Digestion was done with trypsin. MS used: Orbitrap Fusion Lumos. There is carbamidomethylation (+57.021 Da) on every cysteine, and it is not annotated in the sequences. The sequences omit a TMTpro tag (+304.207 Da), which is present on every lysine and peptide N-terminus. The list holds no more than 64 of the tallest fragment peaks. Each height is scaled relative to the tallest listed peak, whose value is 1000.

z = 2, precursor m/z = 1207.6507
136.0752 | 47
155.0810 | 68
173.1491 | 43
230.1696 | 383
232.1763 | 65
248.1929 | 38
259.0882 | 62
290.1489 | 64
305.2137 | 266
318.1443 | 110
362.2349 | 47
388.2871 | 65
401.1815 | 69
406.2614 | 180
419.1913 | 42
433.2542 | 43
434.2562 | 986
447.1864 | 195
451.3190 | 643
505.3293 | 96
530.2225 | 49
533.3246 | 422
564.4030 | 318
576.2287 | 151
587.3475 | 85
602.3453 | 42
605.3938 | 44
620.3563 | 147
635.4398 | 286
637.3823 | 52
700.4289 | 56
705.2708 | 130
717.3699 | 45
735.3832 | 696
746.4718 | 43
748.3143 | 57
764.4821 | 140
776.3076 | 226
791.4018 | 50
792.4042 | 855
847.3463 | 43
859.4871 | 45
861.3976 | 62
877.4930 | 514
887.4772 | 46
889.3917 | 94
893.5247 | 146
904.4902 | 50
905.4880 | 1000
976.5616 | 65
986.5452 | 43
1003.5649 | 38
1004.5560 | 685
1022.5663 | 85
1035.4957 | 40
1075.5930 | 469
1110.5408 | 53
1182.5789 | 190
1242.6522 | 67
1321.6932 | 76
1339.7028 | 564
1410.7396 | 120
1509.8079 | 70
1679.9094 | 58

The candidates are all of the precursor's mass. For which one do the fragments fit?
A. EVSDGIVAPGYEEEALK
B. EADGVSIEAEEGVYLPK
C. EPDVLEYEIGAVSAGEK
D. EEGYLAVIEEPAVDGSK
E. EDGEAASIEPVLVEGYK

EVSDGIVAPGYEEEALK, choice A.

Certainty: 0.99
Assigned peaks: [(136.0752, "Y immonium"), (155.0810, "internal PG"), (305.2137, "cleaved tag"), (318.1443, "internal PGY"), (406.2614, "a1+"), (434.2562, "b1+"), (447.1864, "internal PGYE"), (451.3190, "y1+"), (505.3293, "a2+"), (533.3246, "b2+"), (564.4030, "y2+"), (576.2287, "internal PGYEE"), (602.3453, "b3-H2O+"), (620.3563, "b3+"), (635.4398, "y3+"), (705.2708, "internal PGYEEE"), (717.3699, "b4-H2O+"), (735.3832, "b4+"), (746.4718, "y4-H2O+"), (764.4821, "y4+"), (792.4042, "b5+"), (877.4930, "a6+"), (887.4772, "b6-H2O+"), (893.5247, "y5+"), (905.4880, "b6+"), (976.5616, "a7+"), (986.5452, "b7-H2O+"), (1004.5560, "b7+"), (1022.5663, "y6+"), (1075.5930, "b8+"), (1242.6522, "y8+"), (1321.6932, "y9-H2O+"), (1339.7028, "y9+"), (1410.7396, "y10+"), (1509.8079, "y11+"), (1679.9094, "y13+")]